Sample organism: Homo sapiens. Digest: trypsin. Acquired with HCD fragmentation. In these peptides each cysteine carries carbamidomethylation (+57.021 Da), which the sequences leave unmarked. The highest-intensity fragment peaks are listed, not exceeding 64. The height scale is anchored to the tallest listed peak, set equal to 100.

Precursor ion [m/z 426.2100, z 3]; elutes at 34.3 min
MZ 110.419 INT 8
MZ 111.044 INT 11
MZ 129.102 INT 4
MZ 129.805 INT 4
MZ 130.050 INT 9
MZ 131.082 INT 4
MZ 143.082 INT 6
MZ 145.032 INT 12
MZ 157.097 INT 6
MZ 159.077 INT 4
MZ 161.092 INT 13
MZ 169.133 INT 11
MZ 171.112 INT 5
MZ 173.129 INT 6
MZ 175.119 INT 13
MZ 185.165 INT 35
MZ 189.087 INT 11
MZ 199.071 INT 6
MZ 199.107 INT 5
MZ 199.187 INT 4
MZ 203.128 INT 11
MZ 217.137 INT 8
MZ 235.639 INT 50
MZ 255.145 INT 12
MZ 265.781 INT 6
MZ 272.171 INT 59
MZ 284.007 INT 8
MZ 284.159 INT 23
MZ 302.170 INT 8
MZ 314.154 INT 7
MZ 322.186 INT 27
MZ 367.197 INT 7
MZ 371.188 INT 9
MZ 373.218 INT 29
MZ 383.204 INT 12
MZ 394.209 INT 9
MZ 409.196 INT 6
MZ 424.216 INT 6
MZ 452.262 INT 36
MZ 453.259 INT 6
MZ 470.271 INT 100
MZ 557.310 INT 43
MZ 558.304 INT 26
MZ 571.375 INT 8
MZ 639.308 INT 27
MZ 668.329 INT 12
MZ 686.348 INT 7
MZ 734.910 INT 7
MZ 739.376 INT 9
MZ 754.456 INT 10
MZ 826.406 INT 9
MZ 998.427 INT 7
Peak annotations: 175.119 = y1, 272.171 = y2, 373.218 = y3, 470.271 = y4, 235.639 = y4^2+, 686.348 = y6, 189.087 = b2, 302.170 = b3, 255.145 = y2-NH3, 452.262 = y4-H2O, 668.329 = y6-H2O, 739.376 = y7-H2O, 826.406 = y8-H2O, 284.159 = b3-H2O, 161.092 = a2, 131.082 = int(SA-CO), 159.077 = int(SA), 171.112 = int(PT-CO), 199.107 = int(PT)
Peptide: TSLMSAESPTPR
Certainty: very strong, 99%
Modified residues: none | Calculated mass: 1275.6129 Da | Precursor mass error: -3.7 ppm | Intensity explained: 52% | From protein: Presenilin-2 (PSEN2, P49810) | Position in protein: 18-29 | Organism: Homo sapiens | Observed mass: 1275.608 Da | Residues whose order the peaks leave open: T1-S2, M4-A6, E7-S8